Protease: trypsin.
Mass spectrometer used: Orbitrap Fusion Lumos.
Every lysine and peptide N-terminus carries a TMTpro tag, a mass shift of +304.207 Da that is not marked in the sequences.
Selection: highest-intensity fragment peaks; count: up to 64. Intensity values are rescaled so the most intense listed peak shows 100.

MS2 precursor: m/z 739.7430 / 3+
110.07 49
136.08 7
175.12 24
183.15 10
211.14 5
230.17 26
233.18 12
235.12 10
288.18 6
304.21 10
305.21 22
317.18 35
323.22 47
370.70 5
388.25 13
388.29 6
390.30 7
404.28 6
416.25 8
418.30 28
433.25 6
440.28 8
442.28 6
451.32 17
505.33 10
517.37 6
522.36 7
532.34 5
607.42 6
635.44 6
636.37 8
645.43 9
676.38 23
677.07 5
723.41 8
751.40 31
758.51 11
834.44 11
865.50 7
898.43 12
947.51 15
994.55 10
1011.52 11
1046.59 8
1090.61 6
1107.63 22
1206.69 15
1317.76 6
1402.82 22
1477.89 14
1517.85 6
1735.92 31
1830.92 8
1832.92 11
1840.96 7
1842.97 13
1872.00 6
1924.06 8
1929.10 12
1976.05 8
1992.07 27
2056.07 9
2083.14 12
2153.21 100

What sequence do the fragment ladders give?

The neutral mass is 2216.207 Da for the 3+ precursor at m/z 739.7430.

The y-ion series, read from the C-terminus, with a start of 19.018 (water plus a proton):
y1 175.12: +156.10 = R
y2 607.42: +432.30 = K(+304.21)
y4 865.50: +258.08 = possibly E + E
y5 994.55: +129.05 = E
y6 1107.63: +113.08 = L/I
y7 1206.69: +99.06 = V
The gap from the last y ion to the whole peptide (MH+) is 1010.52, which corresponds to an unread stretch

b-ion series, N-terminus onward, starting at 1.007 (a proton):
b1 418.30: +417.29 = L/I with the terminal +304.21
b2 505.33: +87.03 = S
b3 636.37: +131.04 = M
b4 751.40: +115.03 = D
b5 898.43: +147.03 = M(+15.99)
b6 1011.52: +113.09 = L/I

Together the steps give LSMDM[Oxidation]LVLE{258.08}KR, with each open stretch written as its mass. I and L are not distinguished.

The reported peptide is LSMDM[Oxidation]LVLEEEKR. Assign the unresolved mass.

258.08 Da is EE, whose residues add up to 258.085.
Total: 2216.204 Da calculated, 2216.207 Da from the precursor.

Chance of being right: 99%
Assignments: y1+ at 175.12; y2++ at 304.21; intact tag at 305.21; a1+ at 390.30; b1+ at 418.30; y4++ at 433.25; b2+ at 505.33; y2+ at 607.42; b3+ at 636.37; a4+ at 723.41; b4+ at 751.40; b5-CH4SO+ at 834.44; y4+ at 865.50; b5+ at 898.43; b6-CH4SO+ at 947.51; y5+ at 994.55; b6+ at 1011.52; b7-CH4SO+ at 1046.59; y6-NH3+ at 1090.61; y6+ at 1107.63; y7+ at 1206.69; y9-CH4SO+ at 1402.82; y10-CH4SO+ at 1517.85; y12-CH4SO+ at 1735.92